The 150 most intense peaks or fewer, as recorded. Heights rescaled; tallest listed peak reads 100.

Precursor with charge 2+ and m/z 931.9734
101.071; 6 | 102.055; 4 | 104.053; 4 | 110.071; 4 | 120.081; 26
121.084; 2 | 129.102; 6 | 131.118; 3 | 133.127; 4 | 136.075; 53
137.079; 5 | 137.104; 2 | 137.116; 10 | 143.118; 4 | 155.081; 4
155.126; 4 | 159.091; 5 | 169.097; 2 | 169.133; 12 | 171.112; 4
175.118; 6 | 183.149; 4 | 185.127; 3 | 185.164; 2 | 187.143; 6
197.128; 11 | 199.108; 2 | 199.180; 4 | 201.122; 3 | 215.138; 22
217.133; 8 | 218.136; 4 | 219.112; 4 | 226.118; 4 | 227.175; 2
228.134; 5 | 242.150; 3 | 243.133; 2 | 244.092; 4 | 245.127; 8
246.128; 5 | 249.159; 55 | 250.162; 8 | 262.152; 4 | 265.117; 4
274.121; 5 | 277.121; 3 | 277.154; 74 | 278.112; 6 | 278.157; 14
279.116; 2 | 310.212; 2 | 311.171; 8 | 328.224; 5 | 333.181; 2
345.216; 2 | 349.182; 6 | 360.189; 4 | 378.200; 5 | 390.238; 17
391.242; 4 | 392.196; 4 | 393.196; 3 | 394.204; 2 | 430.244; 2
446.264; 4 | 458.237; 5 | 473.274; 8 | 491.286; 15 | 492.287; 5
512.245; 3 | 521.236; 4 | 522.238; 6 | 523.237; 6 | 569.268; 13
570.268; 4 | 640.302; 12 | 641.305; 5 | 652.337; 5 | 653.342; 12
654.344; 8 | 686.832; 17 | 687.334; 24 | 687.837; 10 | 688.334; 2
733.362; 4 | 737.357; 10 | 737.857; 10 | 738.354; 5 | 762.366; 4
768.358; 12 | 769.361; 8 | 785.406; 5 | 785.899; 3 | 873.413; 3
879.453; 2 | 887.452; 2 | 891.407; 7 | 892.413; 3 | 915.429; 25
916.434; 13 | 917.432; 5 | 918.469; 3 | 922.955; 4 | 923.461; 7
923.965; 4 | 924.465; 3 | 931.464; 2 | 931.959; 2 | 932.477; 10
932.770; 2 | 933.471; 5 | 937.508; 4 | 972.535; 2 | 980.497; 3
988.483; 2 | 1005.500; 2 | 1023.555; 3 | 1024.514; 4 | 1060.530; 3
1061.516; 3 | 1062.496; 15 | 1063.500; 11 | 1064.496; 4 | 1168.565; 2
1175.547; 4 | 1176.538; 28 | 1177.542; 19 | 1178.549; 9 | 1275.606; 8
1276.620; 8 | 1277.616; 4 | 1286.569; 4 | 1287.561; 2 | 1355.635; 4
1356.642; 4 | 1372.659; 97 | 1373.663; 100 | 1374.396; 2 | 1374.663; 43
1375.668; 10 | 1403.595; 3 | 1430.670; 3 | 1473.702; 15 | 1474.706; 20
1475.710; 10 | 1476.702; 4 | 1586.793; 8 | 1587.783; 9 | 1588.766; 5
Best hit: YLLTPVNFFQAGYSSR - very high, 99%
Theoretical neutral mass: 1861.9363 Da
Mass error: -2.2 ppm
Matched intensity: 77%
From protein: 5' exonuclease Apollo (DCLRE1B, Q9H816)
Protein's organism: Homo sapiens
Neutral mass: 1861.932 Da
Fragment matches:
  101.071 immonium Q
  120.081 immonium F
  121.084 immonium F isotope
  136.075 immonium Y
  137.079 immonium Y isotope
  169.133 internal PV-28
  171.112 internal TP-28
  175.118 y1
  187.143 internal LT-28
  197.128 internal PV
  199.108 internal TP
  199.180 internal LL-28
  215.138 internal LT
  227.175 internal LL
  249.159 a2
  250.162 a2 isotope
  262.152 y2
  277.154 b2
  278.157 b2 isotope
  310.212 internal LLT-18
  311.171 internal PVN
  328.224 internal LLT
  349.182 y3
  390.238 b3
  391.242 b3 isotope
  458.237 internal PVNF
  473.274 b4-18
  491.286 b4
  492.287 b4 isotope
  512.245 y4
  569.268 y5
  570.268 y5 isotope
  640.302 y6
  641.305 y6 isotope
  686.832 y12^2+
  687.334 y12^2+ isotope
  687.837 y12^2+ 2nd isotope
  688.334 y12^2+ 3rd isotope
  733.362 internal PVNFFQ
  737.357 y13^2+
  737.857 y13^2+ isotope
  738.354 y13^2+ 2nd isotope
  768.358 y7
  769.361 y7 isotope
  915.429 y8
  916.434 y8 isotope
  917.432 y8 2nd isotope
  923.461 precursor-17^2+
  923.965 precursor-17^2+ isotope
  924.465 precursor-17^2+ 2nd isotope
  1062.496 y9
  1063.500 y9 isotope
  1064.496 y9 2nd isotope
  1176.538 y10
  1177.542 y10 isotope
  1178.549 y10 2nd isotope
  1275.606 y11
  1276.620 y11 isotope
  1277.616 y11 2nd isotope
  1355.635 y12-17
  1356.642 y12-17 isotope
  1372.659 y12
  1373.663 y12 isotope
  1374.663 y12 2nd isotope
  1375.668 y12 3rd isotope
  1473.702 y13
  1474.706 y13 isotope
  1475.710 y13 2nd isotope
  1476.702 y13 3rd isotope
  1586.793 y14
  1587.783 y14 isotope

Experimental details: Organism of origin: Homo sapiens. Recorded for this sample: extract: whole proteome; method: triplex SILAC (light/medium/heavy), basic reversed-phase fractionation, Q Exactive; silac mix: light lenalidomide 1 uM, medium lenalidomide 10 uM, heavy DMSO; fraction: 12. Enzymatic digestion was performed using trypsin. The fragmentation method was HCD.